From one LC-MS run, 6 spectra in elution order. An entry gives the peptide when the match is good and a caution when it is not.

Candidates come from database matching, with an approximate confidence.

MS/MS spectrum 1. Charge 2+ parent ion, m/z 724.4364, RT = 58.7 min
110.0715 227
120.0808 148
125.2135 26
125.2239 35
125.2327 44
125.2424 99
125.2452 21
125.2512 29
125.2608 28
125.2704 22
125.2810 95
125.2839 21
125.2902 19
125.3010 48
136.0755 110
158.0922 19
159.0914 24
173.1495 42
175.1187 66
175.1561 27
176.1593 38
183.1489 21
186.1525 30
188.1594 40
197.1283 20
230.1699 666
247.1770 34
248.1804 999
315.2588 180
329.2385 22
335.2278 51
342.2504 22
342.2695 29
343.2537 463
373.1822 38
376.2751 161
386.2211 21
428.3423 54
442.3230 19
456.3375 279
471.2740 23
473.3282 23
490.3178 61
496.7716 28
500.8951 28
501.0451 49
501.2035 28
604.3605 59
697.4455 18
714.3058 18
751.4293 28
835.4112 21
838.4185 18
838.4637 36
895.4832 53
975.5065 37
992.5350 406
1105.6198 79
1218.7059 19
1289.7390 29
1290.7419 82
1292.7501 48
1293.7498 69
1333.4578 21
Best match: [TMT6plex]-LLPGSFNNK[TMT6plex] (prob. 99%)
Cleavages seen: 8 of 8
Protein match: 2,4-dienoyl CoA reductase 1, mitochondrial (decr1, A0A8C5AFC6)
Fragment assignments:
110.0715 227 ?
120.0808 148 imm(F)
125.2135 26 ?
125.2239 35 ?
125.2327 44 ?
125.2424 99 ?
125.2452 21 ?
125.2512 29 ?
125.2608 28 ?
125.2704 22 ?
125.2810 95 ?
125.2839 21 ?
125.2902 19 ?
125.3010 48 ?
136.0755 110 ?
158.0922 19 ?
159.0914 24 ?
173.1495 42 ?
175.1187 66 ?
175.1561 27 ?
176.1593 38 ?
183.1489 21 ?
186.1525 30 ?
188.1594 40 ?
197.1283 20 ?
230.1699 666 whole tag
247.1770 34 ?
248.1804 999 ?
315.2588 180 a(1)
329.2385 22 ?
335.2278 51 ?
342.2504 22 ?
342.2695 29 ?
343.2537 463 b(1)
373.1822 38 ?
376.2751 161 y(1)
386.2211 21 ?
428.3423 54 a(2)
442.3230 19 ?
456.3375 279 b(2)
471.2740 23 ?
473.3282 23 ?
490.3178 61 y(2)
496.7716 28 y(7)^2+
500.8951 28 ?
501.0451 49 ?
501.2035 28 ?
604.3605 59 y(3)
697.4455 18 b(5)
714.3058 18 ?
751.4293 28 y(4)
835.4112 21 ?
838.4185 18 ?
838.4637 36 y(5)
895.4832 53 y(6)
975.5065 37 y(7)-17
992.5350 406 y(7)
1105.6198 79 y(8)
1218.7059 19 ?
1289.7390 29 ?
1290.7419 82 ?
1292.7501 48 ?
1293.7498 69 ?
1333.4578 21 ?

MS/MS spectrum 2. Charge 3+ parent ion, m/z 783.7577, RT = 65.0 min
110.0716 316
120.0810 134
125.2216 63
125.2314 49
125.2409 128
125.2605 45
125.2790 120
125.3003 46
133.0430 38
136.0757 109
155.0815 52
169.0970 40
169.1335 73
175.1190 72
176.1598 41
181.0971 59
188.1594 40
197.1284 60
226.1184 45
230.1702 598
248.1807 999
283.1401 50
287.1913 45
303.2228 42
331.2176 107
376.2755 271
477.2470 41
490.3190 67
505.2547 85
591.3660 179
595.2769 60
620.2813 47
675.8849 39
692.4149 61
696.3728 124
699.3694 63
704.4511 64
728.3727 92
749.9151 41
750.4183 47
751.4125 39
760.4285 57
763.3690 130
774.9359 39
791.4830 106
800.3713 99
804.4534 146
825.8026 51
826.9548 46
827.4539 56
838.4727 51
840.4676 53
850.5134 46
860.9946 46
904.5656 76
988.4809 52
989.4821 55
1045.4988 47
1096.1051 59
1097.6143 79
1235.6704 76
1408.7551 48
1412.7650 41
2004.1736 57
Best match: [TMT6plex]-M[Oxidation]SMPAPQGPTTVLSITNK[TMT6plex] isolated at M+2 (prob. 50%) / [TMT6plex]-MSM[Oxidation]PAPQGPTTVLSITNK[TMT6plex] isolated at M+2 (prob. 35%)
These differ only in where the modification sits.
Fragment assignments (top candidate):
110.0716 316 ?
120.0810 134 ?
125.2216 63 ?
125.2314 49 ?
125.2409 128 ?
125.2605 45 ?
125.2790 120 ?
125.3003 46 ?
133.0430 38 ?
136.0757 109 ?
155.0815 52 ?
169.0970 40 ?
169.1335 73 ?
175.1190 72 ?
176.1598 41 ?
181.0971 59 ?
188.1594 40 ?
197.1284 60 ?
226.1184 45 ?
230.1702 598 whole tag
248.1807 999 ?
283.1401 50 ?
287.1913 45 ?
303.2228 42 ?
331.2176 107 ?
376.2755 271 y(1)
477.2470 41 ?
490.3190 67 y(2)
505.2547 85 ?
591.3660 179 y(3)
595.2769 60 b(3)
620.2813 47 ?
675.8849 39 ?
692.4149 61 ?
696.3728 124 ?
699.3694 63 b(5)-64
704.4511 64 y(4)
728.3727 92 ?
749.9151 41 ?
750.4183 47 ?
751.4125 39 ?
760.4285 57 ?
763.3690 130 b(5)
774.9359 39 ?
791.4830 106 y(5)
800.3713 99 ?
804.4534 146 ?
825.8026 51 ?
826.9548 46 ?
827.4539 56 ?
838.4727 51 ?
840.4676 53 ?
850.5134 46 ?
860.9946 46 ?
904.5656 76 y(6)
988.4809 52 b(7)
989.4821 55 b(7) isotope
1045.4988 47 b(8)
1096.1051 59 ?
1097.6143 79 ?
1235.6704 76 ?
1408.7551 48 ?
1412.7650 41 ?
2004.1736 57 ?

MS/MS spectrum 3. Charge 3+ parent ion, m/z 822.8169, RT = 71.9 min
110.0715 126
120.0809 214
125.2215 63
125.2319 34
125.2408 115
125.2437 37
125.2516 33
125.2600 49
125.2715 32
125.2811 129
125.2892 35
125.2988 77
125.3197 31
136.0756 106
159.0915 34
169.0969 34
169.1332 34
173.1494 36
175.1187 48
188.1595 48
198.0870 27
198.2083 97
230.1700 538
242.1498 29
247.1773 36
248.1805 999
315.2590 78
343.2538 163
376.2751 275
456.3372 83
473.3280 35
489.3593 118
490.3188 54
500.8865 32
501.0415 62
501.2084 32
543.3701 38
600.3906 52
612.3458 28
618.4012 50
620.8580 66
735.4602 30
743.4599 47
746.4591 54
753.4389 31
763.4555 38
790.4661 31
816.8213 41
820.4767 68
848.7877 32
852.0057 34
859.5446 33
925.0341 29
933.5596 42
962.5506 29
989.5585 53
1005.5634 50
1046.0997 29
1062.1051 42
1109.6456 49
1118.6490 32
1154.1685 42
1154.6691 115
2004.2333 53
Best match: not identified

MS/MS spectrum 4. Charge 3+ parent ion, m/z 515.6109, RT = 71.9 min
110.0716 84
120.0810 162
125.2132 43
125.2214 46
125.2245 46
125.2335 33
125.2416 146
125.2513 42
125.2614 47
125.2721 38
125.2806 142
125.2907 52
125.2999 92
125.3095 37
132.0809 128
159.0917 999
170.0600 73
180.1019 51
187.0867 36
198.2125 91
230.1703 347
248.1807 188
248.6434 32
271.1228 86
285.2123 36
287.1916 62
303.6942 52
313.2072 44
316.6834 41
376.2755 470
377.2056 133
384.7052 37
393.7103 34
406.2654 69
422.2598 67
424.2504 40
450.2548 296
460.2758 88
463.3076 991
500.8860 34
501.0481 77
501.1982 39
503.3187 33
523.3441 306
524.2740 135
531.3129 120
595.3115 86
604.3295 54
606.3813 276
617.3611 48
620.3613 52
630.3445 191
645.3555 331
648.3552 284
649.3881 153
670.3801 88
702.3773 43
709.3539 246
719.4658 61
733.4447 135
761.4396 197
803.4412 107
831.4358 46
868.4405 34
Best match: [TMT6plex]-M[Oxidation]FANWWSK[TMT6plex] isolated at M+1 (prob. 99%)
Cleavages seen: 7 of 7
Protein match: 6.8 kDa mitochondrial proteolipid (A0A8C5BCH5)
Fragment assignments:
110.0716 84 ?
120.0810 162 imm(F)
125.2132 43 ?
125.2214 46 ?
125.2245 46 ?
125.2335 33 ?
125.2416 146 ?
125.2513 42 ?
125.2614 47 ?
125.2721 38 ?
125.2806 142 ?
125.2907 52 ?
125.2999 92 ?
125.3095 37 ?
132.0809 128 ?
159.0917 999 imm(W)
170.0600 73 ?
180.1019 51 ?
187.0867 36 ?
198.2125 91 ?
230.1703 347 whole tag
248.1807 188 ?
248.6434 32 ?
271.1228 86 ?
285.2123 36 ?
287.1916 62 ?
303.6942 52 ?
313.2072 44 ?
316.6834 41 y(3)-17^2+
376.2755 470 y(1)
377.2056 133 b(1)
384.7052 37 ?
393.7103 34 ?
406.2654 69 ?
422.2598 67 ?
424.2504 40 ?
450.2548 296 ?
460.2758 88 b(2)-64
463.3076 991 y(2)
500.8860 34 ?
501.0481 77 ?
501.1982 39 ?
503.3187 33 ?
523.3441 306 ?
524.2740 135 b(2)
531.3129 120 b(3)-64
595.3115 86 b(3)
604.3295 54 ?
606.3813 276 ?
617.3611 48 ?
620.3613 52 ?
630.3445 191 ?
645.3555 331 b(4)-64
648.3552 284 ?
649.3881 153 y(3)
670.3801 88 ?
702.3773 43 ?
709.3539 246 b(4)
719.4658 61 ?
733.4447 135 ?
761.4396 197 ?
803.4412 107 ?
831.4358 46 b(5)-64
868.4405 34 ?

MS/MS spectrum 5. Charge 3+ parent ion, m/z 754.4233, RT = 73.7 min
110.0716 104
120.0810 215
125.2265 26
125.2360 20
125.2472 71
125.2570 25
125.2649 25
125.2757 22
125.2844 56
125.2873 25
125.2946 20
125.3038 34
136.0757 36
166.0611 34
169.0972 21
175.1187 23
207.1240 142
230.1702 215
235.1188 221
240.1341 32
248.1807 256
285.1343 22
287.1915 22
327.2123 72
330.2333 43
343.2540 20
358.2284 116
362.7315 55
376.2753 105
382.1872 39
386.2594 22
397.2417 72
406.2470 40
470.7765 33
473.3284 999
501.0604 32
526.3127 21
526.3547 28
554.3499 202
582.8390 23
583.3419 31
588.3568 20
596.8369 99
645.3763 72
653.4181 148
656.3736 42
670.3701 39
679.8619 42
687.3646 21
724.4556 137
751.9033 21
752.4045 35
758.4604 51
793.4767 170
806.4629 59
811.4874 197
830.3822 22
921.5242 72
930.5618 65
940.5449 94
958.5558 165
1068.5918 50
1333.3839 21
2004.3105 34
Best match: [TMT6plex]-GAPVVASFPHFYLGDPK[TMT6plex] isolated at M+1 (prob. 99%)
Cleavages seen: 14 of 16
Protein match: Nucleoporin 54 (LOC115542882, A0A8C4ZJF5)
Fragment assignments:
110.0716 104 imm(H)
120.0810 215 imm(F)
125.2265 26 ?
125.2360 20 ?
125.2472 71 ?
125.2570 25 ?
125.2649 25 ?
125.2757 22 ?
125.2844 56 ?
125.2873 25 ?
125.2946 20 ?
125.3038 34 ?
136.0757 36 imm(Y)
166.0611 34 ?
169.0972 21 int. AP
175.1187 23 ?
207.1240 142 int. PH-28
230.1702 215 whole tag
235.1188 221 int. PH
240.1341 32 ?
248.1807 256 ?
285.1343 22 int. HF
287.1915 22 b(1)
327.2123 72 ?
330.2333 43 a(2)
343.2540 20 ?
358.2284 116 b(2)
362.7315 55 ?
376.2753 105 y(1)
382.1872 39 int. FPH
386.2594 22 ?
397.2417 72 ?
406.2470 40 ?
470.7765 33 ?
473.3284 999 y(2)
501.0604 32 ?
526.3127 21 ?
526.3547 28 a(4)
554.3499 202 b(4)
582.8390 23 ?
583.3419 31 ?
588.3568 20 y(3)
596.8369 99 b(10)^2+
645.3763 72 y(4)
653.4181 148 b(5)
656.3736 42 ?
670.3701 39 b(11)^2+
679.8619 42 ?
687.3646 21 ?
724.4556 137 b(6)
751.9033 21 b(12)^2+
752.4045 35 b(12)^2+ isotope
758.4604 51 y(5)
793.4767 170 b(7)-18
806.4629 59 ?
811.4874 197 b(7)
830.3822 22 ?
921.5242 72 y(6)
930.5618 65 a(8)
940.5449 94 b(8)-18
958.5558 165 b(8)
1068.5918 50 y(7)
1333.3839 21 ?
2004.3105 34 ?

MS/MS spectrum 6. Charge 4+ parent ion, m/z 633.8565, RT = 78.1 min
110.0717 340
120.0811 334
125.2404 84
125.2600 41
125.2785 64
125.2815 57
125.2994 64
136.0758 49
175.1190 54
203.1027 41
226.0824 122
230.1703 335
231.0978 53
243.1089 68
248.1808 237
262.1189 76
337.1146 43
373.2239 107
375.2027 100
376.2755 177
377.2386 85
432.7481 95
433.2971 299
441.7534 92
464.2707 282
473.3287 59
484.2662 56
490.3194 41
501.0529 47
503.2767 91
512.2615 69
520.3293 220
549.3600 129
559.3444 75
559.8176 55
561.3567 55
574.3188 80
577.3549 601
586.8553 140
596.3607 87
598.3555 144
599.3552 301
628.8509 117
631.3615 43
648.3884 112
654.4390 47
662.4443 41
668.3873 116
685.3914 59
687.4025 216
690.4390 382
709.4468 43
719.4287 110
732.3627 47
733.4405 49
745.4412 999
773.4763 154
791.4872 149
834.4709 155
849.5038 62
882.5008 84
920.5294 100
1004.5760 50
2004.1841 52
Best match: [TMT6plex]-FSLLTENQLFNIHPQSGK[TMT6plex] isolated at M+1 (prob. 98%)
Cleavages seen: 14 of 17
Fragment assignments:
110.0717 340 imm(H)
120.0811 334 imm(F)
125.2404 84 ?
125.2600 41 ?
125.2785 64 ?
125.2815 57 ?
125.2994 64 ?
136.0758 49 ?
175.1190 54 ?
203.1027 41 int. TE-28
226.0824 122 ?
230.1703 335 whole tag
231.0978 53 int. TE
243.1089 68 int. NQ
248.1808 237 ?
262.1189 76 int. FN
337.1146 43 ?
373.2239 107 y(5)^2+
375.2027 100 int. LFN
376.2755 177 y(1)
377.2386 85 b(1)
432.7481 95 y(6)-18^2+
433.2971 299 y(2)
441.7534 92 y(6)^2+
464.2707 282 b(2)
473.3287 59 ?
484.2662 56 ?
490.3194 41 ?
501.0529 47 ?
503.2767 91 ?
512.2615 69 int. FNIH
520.3293 220 y(3)
549.3600 129 a(3)
559.3444 75 b(3)-18
559.8176 55 ?
561.3567 55 ?
574.3188 80 ?
577.3549 601 b(3)
586.8553 140 ?
596.3607 87 ?
598.3555 144 ?
599.3552 301 ?
628.8509 117 y(9)^2+
631.3615 43 y(4)-17
648.3884 112 y(4)
654.4390 47 ?
662.4443 41 a(4)
668.3873 116 ?
685.3914 59 y(10)^2+
687.4025 216 ?
690.4390 382 b(4)
709.4468 43 ?
719.4287 110 ?
732.3627 47 ?
733.4405 49 ?
745.4412 999 y(5)
773.4763 154 b(5)-18
791.4872 149 b(5)
834.4709 155 ?
849.5038 62 ?
882.5008 84 y(6)
920.5294 100 b(6)
1004.5760 50 ?
2004.1841 52 ?

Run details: The specimen is from Gadus morhua. Juvenile male Atlantic cod were injected with the Ppar agonists WY-14,643 or GW501516 at low and high dose, or with solvent control. Liver proteomics with TMT 10-plex labelling was used to study effects on lipid metabolism. Sample details: material: liver. Protein digestion was performed with trypsin. The mass spectrometer used was Q Exactive, with HCD as the fragmentation method.